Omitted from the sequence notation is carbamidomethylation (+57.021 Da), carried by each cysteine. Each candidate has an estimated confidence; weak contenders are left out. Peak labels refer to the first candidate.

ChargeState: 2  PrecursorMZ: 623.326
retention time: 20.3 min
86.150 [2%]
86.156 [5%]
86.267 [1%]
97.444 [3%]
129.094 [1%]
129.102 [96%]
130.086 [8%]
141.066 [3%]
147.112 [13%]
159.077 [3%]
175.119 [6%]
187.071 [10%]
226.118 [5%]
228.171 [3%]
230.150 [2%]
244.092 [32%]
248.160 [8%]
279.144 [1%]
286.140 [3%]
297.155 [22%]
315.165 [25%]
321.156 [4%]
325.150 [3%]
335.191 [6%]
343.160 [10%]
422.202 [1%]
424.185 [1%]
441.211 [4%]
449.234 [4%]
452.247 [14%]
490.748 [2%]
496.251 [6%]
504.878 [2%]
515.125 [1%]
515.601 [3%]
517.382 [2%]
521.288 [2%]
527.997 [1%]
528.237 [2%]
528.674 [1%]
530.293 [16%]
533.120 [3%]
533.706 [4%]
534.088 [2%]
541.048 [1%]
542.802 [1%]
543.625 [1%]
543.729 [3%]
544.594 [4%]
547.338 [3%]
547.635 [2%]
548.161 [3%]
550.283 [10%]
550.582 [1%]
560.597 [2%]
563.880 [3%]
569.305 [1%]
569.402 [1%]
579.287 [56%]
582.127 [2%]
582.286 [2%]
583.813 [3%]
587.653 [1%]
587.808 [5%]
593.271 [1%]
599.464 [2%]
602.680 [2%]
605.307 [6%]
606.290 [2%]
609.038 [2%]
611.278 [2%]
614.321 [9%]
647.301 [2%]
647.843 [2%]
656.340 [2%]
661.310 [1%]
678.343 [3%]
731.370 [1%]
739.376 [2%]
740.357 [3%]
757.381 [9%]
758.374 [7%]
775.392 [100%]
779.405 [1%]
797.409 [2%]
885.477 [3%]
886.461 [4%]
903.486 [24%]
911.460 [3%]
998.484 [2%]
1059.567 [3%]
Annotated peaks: 147.112 (y(1)), 248.160 (y(2)), 335.191 (y(3)), 449.234 (y(4)), 550.283 (y(5)), 678.343 (y(6)), 775.392 (y(7)), 903.486 (y(8)), 452.247 (y(8)(2+)), 1059.567 (y(10)), 530.293 (y(10)(2+)), 587.808 (y(11)(2+)), 187.071 (b(2)), 244.092 (b(3)), 343.160 (b(4)), 797.409 (b(8)), 911.460 (b(9)), 998.484 (b(10)), 129.102 (y(1)-H2O), 130.086 (y(1)-NH3), 230.150 (y(2)-H2O), 661.310 (y(6)-NH3), 757.381 (y(7)-H2O), 758.374 (y(7)-NH3), 885.477 (y(8)-H2O), 886.461 (y(8)-NH3), 521.288 (y(10)-H2O(2+)), 579.287 (y(11)-NH3(2+)), 325.150 (b(4)-H2O), 779.405 (b(8)-H2O), 490.748 (b(10)-H2O(2+)), 159.077 (a(2)), 315.165 (a(4)), 614.321 (precursor-H2O(2+)), 226.118 (PQ internal), 228.171 (VK internal), 441.211 (PQTN internal), 528.237 (PQTNS internal)
Peptide: ADGVKPQTNSTK - almost certain
Monoisotopic mass: 1244.6361 Da
Share of listed intensity explained: 78%
Cleavages seen: 11 of 11
Source protein: Calcium/calmodulin-dependent protein kinase type II subunit beta (Camk2b, P28652)
Position in protein: 349-360
Species: Mus musculus
Observed mass: 1244.637 Da
Order not fixed by the main ion series: none

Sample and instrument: The biological material was derived from Mus musculus. Sample conditions: material: whole brain lysate immunoprecipitate; treatment: anti-Gαo IP, GDP; dose: 100 µM nucleotide; extract: gel plug in-gel tryptic digest. The proteins were cleaved with trypsin. The mass spectrometer used was Q Exactive Plus, with HCD as the fragmentation method.